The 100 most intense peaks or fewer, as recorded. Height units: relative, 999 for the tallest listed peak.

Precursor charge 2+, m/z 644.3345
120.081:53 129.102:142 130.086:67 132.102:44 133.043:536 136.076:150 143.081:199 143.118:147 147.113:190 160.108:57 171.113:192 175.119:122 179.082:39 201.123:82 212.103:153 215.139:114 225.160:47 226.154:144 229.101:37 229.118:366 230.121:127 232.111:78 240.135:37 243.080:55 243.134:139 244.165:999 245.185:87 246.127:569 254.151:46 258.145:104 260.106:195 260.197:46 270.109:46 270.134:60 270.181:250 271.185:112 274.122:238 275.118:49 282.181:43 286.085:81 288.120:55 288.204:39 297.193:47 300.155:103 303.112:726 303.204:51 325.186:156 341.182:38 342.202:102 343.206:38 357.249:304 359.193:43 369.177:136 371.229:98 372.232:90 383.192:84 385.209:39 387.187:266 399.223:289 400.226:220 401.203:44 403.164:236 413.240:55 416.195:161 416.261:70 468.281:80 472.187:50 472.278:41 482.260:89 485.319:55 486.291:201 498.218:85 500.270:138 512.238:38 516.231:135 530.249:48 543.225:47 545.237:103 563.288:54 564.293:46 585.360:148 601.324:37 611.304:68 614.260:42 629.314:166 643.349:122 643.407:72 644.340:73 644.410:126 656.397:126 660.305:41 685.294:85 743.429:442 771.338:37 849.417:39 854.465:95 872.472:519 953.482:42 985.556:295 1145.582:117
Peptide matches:
1) [+43.0058]-VC[+57.0215]LESAVELPK (confident)
Molecular formula: C55H94N14O19S
Calculated mass: 1286.6540 Da
Source protein: Lys-63-specific deubiquitinase BRCC36 (BRCC3, P46736)
Residues: 227-237
Species: Homo sapiens
Fragment matches:
mz,ion
129.10,y1-H2O
130.09,y1-NH3
133.04,C(cam) immonium
143.08,b1
147.11,y1
226.15,y2-H2O
240.14,internal-SAV-H2O
244.17,y2
258.15,internal-SAV
270.11,internal-ESA-H2O
275.12,a2
288.12,internal-ESA
300.16,internal-AVE
303.11,b2
342.20,internal-VEL
343.21,internal-VEL isotope
357.25,y3
387.19,internal-ESAV
401.20,internal-LESA
403.16,internal-C[+57.0215]LE
413.24,internal-AVEL
416.20,b3
468.28,y4-H2O
486.29,y4
545.24,b4
585.36,y5
614.26,b5-H2O
656.40,y6
685.29,b6-H2O
743.43,y7
854.47,y8-H2O
872.47,y8
985.56,y9
1145.58,y10

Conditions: The analysed material came from Homo sapiens. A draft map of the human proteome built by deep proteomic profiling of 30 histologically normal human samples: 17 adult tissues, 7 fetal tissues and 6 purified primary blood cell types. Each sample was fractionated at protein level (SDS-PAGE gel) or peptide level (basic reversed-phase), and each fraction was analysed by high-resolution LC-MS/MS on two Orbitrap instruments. Sample conditions: clinical group: histologically normal; time: adult; material: CD4+ T cells; extract: basic reversed-phase peptide fractionation; method: basic reversed-phase fractionation, LTQ Orbitrap Elite; fraction: 05. Digested with trypsin. Method used for fragmentation: HCD.